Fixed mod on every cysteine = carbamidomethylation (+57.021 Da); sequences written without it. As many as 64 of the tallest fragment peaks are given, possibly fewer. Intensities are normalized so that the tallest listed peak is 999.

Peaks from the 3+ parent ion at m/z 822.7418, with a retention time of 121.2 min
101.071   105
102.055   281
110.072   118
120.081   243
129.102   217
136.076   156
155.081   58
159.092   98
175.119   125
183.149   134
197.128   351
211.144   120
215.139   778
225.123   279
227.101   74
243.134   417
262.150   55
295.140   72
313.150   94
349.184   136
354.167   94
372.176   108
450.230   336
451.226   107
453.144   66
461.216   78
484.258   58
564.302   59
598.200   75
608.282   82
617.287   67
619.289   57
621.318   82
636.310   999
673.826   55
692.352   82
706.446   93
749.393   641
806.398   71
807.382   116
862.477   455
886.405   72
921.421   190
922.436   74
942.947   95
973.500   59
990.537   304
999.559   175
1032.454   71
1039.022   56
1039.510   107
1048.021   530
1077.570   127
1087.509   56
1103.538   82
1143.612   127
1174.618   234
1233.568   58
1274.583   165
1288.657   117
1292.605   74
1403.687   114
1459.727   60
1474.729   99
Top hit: ELEPLLCHADNPSQLIWTSSR
Confidence in the match: 99%
Formula: C107H168N30O35S; Theoretical neutral mass: 2465.2009 Da; Matched intensity: 76%; Bond coverage: 18 of 20; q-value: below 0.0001; From protein: 3-keto-steroid reductase/17-beta-hydroxysteroid dehydrogenase 7 (Hsd17b7, O88736); Protein positions: 152-172; Organism: Mus musculus; Neutral mass: 2465.204 Da
Assignments:
101.071   105 (Q immonium)
102.055   281 (a1)
110.072   118 (H immonium)
120.081   243 (?)
129.102   217 (?)
136.076   156 (?)
155.081   58 (?)
159.092   98 (W immonium)
175.119   125 (y1)
183.149   134 (int. PL-CO)
197.128   351 (?)
211.144   120 (int. PL)
215.139   778 (a2)
225.123   279 (b2-H2O)
227.101   74 (int. EP)
243.134   417 (b2)
262.150   55 (y2)
295.140   72 (int. PSQ-H2O)
313.150   94 (int. PSQ)
349.184   136 (y3)
354.167   94 (b3-H2O)
372.176   108 (b3)
450.230   336 (y4)
451.226   107 (?)
453.144   66 (?)
461.216   78 (?)
484.258   58 (int. PLLC)
564.302   59 (b5-H2O)
598.200   75 (?)
608.282   82 (?)
617.287   67 (?)
619.289   57 (y5-NH3)
621.318   82 (int. PLLCH)
636.310   999 (y5)
673.826   55 (?)
692.352   82 (int. PLLCHA)
706.446   93 (?)
749.393   641 (y6)
806.398   71 (y14++)
807.382   116 (?)
862.477   455 (y7)
886.405   72 (y15++)
921.421   190 (?)
922.436   74 (?)
942.947   95 (y16++)
973.500   59 (y8-NH3)
990.537   304 (y8)
999.559   175 (?)
1032.454   71 (?)
1039.022   56 (y18-H2O++)
1039.510   107 (y18-NH3++)
1048.021   530 (y18++)
1077.570   127 (y9)
1087.509   56 (?)
1103.538   82 (y19-H2O++)
1143.612   127 (?)
1174.618   234 (y10)
1233.568   58 (?)
1274.583   165 (b11-H2O)
1288.657   117 (y11)
1292.605   74 (b11)
1403.687   114 (y12)
1459.727   60 (?)
1474.729   99 (y13)

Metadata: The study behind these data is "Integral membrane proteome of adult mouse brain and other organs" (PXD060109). The sample comes from Mus musculus. Sample details: genotype: wild type; material: bladder; extract: integral membrane fraction (carbonate-extracted); time: adult. Proteolysis: trypsin.